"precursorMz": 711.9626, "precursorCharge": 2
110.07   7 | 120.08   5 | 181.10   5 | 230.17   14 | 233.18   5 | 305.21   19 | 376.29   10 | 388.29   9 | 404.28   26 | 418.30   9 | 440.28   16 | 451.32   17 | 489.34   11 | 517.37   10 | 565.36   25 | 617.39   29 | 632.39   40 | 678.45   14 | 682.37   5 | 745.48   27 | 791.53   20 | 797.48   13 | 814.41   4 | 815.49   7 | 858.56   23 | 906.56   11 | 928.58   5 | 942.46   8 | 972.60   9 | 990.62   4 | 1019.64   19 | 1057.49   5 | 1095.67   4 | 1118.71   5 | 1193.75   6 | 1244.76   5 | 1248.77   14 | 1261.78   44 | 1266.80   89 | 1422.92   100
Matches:
- (+304.21)-VLDLINK(+304.21) (50%)
- (+304.21)-VIDIINK(+304.21) (50%)
Precursor neutral mass: 1421.911 Da
Marked peaks, assuming the first:
  1422.92 precursor+
  632.39 b3+
  745.48 b4+
  404.28 b1+
  565.36 y2+
  858.56 b5+
  791.53 y4+
  305.21 tag ion
  1019.64 y6+
  451.32 y1+
  678.45 y3+
  906.56 y5+
  517.37 b2+
  376.29 a1+
  972.60 b6+

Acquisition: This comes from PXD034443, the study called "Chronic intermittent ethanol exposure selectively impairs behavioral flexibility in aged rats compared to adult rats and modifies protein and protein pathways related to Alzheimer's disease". Taxon: Rattus norvegicus. The sample: material: hippocampus; time: young adult (8 weeks old at start); tmt mix: ethanol gavage and water gavage rats; fraction: 18. Cleaved with trypsin. Instrument | Q Exactive HF.